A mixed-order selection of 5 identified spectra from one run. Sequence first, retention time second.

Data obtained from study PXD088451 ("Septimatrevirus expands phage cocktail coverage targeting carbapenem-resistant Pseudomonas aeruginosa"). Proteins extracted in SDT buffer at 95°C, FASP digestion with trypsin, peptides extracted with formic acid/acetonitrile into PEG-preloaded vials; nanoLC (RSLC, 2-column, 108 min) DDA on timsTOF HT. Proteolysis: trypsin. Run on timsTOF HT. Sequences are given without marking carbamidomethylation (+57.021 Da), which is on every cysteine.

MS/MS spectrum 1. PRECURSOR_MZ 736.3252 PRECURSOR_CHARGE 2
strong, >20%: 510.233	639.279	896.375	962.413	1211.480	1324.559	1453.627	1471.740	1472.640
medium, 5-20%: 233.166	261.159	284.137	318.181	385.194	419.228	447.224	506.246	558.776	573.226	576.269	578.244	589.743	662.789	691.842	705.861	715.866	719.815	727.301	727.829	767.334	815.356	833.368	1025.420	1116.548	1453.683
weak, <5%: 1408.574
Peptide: FLGEEEQEPEHQ (99%)
Matched peaks: 233.166 a2, 261.159 b2, 284.137 y2, 318.181 b3, 419.228 a4, 447.224 b4, 510.233 y4, 576.269 b5, 639.279 y5, 662.789 y11^2, 767.334 y6, 815.356 b7-H2O, 833.368 b7, 896.375 y7, 962.413 b8, 1025.420 y8, 1211.480 y10, 1324.559 y11
RT (min): 40.7

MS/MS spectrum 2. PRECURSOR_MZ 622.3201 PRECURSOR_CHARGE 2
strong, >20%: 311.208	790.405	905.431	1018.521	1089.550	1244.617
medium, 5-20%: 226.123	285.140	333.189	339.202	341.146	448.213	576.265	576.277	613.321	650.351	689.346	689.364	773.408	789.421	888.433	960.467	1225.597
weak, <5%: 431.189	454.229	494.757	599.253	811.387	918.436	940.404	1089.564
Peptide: GPAIDTIQN[Deamidated]TGR (98%)
Matched peaks: 226.123 b3, 311.208 a4, 333.189 y3, 339.202 b4, 431.189 y4-NH3, 448.213 y4, 454.229 b5, 576.277 y5, 613.321 precursor-H2O^2, 650.351 b7-H2O, 689.364 y6, 790.405 y7, 905.431 y8, 1018.521 y9, 1089.550 y10
RT (min): 43.1

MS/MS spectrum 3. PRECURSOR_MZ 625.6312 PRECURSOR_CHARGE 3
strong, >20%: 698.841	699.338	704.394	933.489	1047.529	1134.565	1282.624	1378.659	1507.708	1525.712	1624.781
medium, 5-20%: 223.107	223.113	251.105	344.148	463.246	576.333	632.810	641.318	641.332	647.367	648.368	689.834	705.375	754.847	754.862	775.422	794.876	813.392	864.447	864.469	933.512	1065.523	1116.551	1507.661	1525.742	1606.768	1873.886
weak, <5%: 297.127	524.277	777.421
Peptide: SYVEDFSNGTAGALCKR (99%)
Matched peaks: 223.107 a2, 251.105 b2, 344.148 int. VED, 463.246 y3, 524.277 y10^2, 576.333 y4, 632.810 y12-NH3^2, 641.318 y12^2, 647.367 y5, 689.834 y13-H2O^2, 698.841 y13^2, 699.338 y13^2 13C, 704.394 y6, 754.847 y14-NH3^2, 775.422 y7, 933.489 y9, 1047.529 y10, 1116.551 y11-H2O, 1134.565 y11, 1378.659 y13-H2O, 1507.708 y14-H2O, 1525.712 y14, 1606.768 y15-H2O, 1624.781 y15
RT (min): 54.1

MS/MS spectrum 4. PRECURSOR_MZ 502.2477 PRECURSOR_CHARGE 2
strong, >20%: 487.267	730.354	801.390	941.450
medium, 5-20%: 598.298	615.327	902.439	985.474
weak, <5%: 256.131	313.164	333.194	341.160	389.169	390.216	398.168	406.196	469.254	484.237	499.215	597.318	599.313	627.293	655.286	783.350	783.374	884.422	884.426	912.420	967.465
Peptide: TTADQPGWK (99%)
Matched peaks: 256.131 b3-H2O, 333.194 y2, 341.160 int. PGW, 389.169 b4, 390.216 y3, 398.168 int. DQPG, 469.254 y4-H2O, 487.267 y4, 499.215 b5-H2O, 598.298 y5-NH3, 615.327 y5, 730.354 y6, 783.374 y7-H2O, 801.390 y7, 884.426 y8-H2O, 902.439 y8
RT (min): 30.9

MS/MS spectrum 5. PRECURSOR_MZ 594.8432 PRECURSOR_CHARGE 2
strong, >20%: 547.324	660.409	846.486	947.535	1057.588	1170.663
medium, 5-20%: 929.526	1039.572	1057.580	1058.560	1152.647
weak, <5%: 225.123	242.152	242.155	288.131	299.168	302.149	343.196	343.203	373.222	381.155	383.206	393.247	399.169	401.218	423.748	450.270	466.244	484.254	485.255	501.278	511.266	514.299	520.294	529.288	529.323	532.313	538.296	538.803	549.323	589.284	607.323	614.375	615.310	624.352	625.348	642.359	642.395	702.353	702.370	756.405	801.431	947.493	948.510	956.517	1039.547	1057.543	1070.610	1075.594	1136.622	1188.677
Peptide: LQTWLPGFVK (99%)
Matched peaks: 225.123 b2-NH3, 242.152 b2, 302.149 int. PGF, 343.196 b3, 383.206 int. TWL-H2O, 393.247 y3, 401.218 int. TWL, 423.748 y7^2, 450.270 y4, 511.266 b4-H2O, 538.296 y9^2, 547.324 y5, 624.352 b5-H2O, 642.359 b5, 660.409 y6, 846.486 y7, 929.526 y8-H2O, 947.535 y8, 1057.580 y9-H2O, 1058.560 y9-NH3, 1075.594 y9, 1188.677 precursor
RT (min): 79.9